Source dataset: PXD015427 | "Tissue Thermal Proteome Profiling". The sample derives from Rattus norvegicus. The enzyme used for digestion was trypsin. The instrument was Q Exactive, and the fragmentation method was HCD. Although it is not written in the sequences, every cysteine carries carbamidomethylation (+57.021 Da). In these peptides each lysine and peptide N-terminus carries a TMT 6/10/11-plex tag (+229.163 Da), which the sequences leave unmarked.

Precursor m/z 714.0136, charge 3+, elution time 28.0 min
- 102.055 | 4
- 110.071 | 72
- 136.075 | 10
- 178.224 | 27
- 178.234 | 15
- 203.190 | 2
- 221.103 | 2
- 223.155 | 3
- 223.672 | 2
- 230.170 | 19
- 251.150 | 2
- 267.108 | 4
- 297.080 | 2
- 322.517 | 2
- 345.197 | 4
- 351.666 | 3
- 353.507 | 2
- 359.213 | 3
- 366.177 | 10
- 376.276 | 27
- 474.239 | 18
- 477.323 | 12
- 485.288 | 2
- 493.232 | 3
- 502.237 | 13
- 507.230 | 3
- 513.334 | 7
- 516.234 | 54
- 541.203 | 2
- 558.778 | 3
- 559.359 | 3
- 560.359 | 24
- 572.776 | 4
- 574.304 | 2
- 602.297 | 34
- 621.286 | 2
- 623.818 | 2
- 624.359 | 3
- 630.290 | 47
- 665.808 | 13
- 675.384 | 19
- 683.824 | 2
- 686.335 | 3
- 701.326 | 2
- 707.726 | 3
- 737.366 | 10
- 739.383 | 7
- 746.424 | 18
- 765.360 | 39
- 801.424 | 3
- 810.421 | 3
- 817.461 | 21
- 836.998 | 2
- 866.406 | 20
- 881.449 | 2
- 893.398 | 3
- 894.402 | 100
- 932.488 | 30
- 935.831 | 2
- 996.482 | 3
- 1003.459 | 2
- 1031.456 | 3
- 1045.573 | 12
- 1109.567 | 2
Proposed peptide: EDQYEHLDAADM(+15.99)TK
P(correct): 99%
Molecular formula: C85[13C]8H144N20[15N]2O33S | Calculated monoisotopic mass: 2139.0196 Da | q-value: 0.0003 | Species: Rattus norvegicus | Residues the ladder does not order: none
Marked peaks: y1 +K = 376.28, y2 +T = 477.32, y3 +M(+15.99) = 624.36, y4 +D = 739.38, y5 +A = 810.42, y7 +DA = 996.48, y8 +L = 1109.57, y9^2+ +H = 623.82, b1 +E = 359.21, b2 +D = 474.24, b3 +Q = 602.30, b4 +Y = 765.36, b5 +E = 894.40, b6 +H = 1031.46, b6^2+ = 516.23, b7^2+ +L = 572.78, b8^2+ +D = 630.29, b9^2+ +A = 665.81, b10^2+ +A = 701.33, y3-CH4SO = 560.36, y4-CH4SO = 675.38, y5-CH4SO = 746.42, y6-CH4SO = 817.46, y7-CH4SO = 932.49, y8-CH4SO = 1045.57, b6-H2O^2+ = 507.23, b8-H2O^2+ = 621.29, a3 = 574.30, a4 = 737.37, a5 = 866.41, int(HL-CO) = 223.16, int(HL) = 251.15, int(EH) = 267.11, int(HLD) = 366.18, imm(E) = 102.06, imm(H) = 110.07, imm(Y) = 136.08, tag ion = 230.17